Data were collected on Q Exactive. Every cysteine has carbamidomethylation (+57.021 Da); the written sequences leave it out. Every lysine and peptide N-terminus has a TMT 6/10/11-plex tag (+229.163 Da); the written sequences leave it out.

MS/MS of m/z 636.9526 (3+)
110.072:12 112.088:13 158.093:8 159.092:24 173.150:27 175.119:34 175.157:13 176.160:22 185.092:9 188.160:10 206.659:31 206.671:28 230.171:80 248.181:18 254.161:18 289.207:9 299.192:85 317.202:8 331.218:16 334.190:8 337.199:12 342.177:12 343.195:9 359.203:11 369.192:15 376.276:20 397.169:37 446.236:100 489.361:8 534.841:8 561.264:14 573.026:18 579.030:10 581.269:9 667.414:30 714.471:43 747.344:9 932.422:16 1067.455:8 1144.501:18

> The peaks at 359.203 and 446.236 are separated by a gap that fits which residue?
gap=87.033; residue=serine (S); residue mass=87.032

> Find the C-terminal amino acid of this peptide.
Arginine (R).

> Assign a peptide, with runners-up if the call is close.
S[Phospho]PRDPDANWDSPSR
Estimated probability: 99%

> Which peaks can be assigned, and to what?
y1+: 175.119
y3+: 359.203
y4+: 446.236
y5+: 561.264
y6+: 747.344
y8+: 932.422
y10+: 1144.501
b1+: 397.169
y1-NH3+: 158.093
y3-NH3+: 342.177
b4-H3PO4++: 334.190
internal PRD: 369.192
internal PRDPD: 581.269
imm. R-NH3: 112.088
imm. W: 159.092
whole tag: 230.171

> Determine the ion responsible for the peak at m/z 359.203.
m/z: 359.203 | Ion: y3+ | Description: the last 3 residues (PSR), charge 1+